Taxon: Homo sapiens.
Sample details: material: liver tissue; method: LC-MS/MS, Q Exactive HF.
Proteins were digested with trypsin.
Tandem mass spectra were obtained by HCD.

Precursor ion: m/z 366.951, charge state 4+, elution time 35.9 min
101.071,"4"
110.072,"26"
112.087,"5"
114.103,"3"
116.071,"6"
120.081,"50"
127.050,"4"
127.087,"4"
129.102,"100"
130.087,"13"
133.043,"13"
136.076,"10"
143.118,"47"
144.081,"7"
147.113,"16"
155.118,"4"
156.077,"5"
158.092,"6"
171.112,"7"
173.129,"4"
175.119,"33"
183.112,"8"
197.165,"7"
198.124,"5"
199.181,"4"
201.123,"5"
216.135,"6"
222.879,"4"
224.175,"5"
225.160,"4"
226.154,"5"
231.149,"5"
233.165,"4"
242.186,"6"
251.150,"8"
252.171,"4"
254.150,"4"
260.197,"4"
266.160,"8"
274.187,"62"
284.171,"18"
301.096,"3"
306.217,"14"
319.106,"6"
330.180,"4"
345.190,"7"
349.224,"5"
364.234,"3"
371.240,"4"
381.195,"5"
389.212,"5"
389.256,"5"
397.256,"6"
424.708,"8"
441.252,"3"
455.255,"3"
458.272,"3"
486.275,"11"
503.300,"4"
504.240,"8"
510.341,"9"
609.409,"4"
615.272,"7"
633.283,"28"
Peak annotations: R-NH3 immonium 112.087, F immonium 120.081, y1-NH3+ 158.092, y1+ 175.119, b2-H2O+ 224.175, b2-NH3+ 225.160, b2+ 242.186, y2+ 274.187, b3-H2O+ 371.240, y6++ 381.195, y3+ 389.212, b3+ 389.256, y7++ 424.708, b4-NH3+ 486.275, b4+ 503.300, y4+ 504.240, y5-H2O+ 615.272, y5+ 633.283
Sequences that fit:
1) KLFNLSKEDDVR picked at isotope +1: 90%
Formula: C64H106N18O21
Theoretical neutral mass: 1462.7780 Da
Explained intensity: 37%
Bond coverage: 10 of 11
From protein: Small ribosomal subunit protein eS6 (RPS6, P62753)
Protein positions: 143-154
Taxon: Homo sapiens
Precursor neutral mass: 1463.775 Da (M+1 peak)